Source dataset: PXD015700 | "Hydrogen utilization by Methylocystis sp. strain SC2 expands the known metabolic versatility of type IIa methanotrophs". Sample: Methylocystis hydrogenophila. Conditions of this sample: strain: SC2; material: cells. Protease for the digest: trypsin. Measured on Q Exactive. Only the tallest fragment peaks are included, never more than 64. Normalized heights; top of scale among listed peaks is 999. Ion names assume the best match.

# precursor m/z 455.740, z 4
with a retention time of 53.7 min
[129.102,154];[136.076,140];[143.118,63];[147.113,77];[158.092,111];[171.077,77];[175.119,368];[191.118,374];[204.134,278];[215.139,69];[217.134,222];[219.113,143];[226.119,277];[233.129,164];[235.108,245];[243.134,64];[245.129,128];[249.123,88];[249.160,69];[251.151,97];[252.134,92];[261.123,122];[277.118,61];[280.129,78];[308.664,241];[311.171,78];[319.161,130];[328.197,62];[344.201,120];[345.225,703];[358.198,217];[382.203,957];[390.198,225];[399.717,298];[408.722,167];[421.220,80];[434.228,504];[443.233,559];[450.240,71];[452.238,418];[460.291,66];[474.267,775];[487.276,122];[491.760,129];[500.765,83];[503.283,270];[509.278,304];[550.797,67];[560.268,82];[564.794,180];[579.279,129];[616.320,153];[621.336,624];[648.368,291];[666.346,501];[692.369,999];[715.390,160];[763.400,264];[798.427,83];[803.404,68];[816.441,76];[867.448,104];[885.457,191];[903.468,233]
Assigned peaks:
m/z 158.092: y1-17
m/z 175.119: y1
m/z 191.118: internal AF-28
m/z 219.113: internal AF
m/z 226.119: internal PQ
m/z 249.123: internal FE-28
m/z 251.151: b2
m/z 277.118: internal FE
m/z 308.664: b5(2+)
m/z 311.171: y5(2+)
m/z 328.197: y3-17
m/z 345.225: y3
m/z 358.198: b6(2+)
m/z 399.717: b7-18(2+)
m/z 408.722: b7(2+)
m/z 443.233: b8-18(2+)
m/z 450.240: y8-18(2+)
m/z 452.238: b8(2+)
m/z 474.267: y4
m/z 487.276: b4
m/z 491.760: b9-18(2+)
m/z 500.765: b9(2+)
m/z 564.794: b10(2+)
m/z 616.320: b5
m/z 621.336: y5
m/z 692.369: y6
m/z 715.390: b6
m/z 798.427: b7-18
m/z 803.404: y7-17
m/z 816.441: b7
m/z 885.457: b8-18
m/z 903.468: b8
Sequence: HLVHEVTSPQAFEGLR
P(correct): 99%
Alternative assignments: none
Modifications: none | Elemental formula: C81H126N24O24 | Intensity explained: 57% | Order not shown by the fragments: H1-L2, V3-H4, G14-L15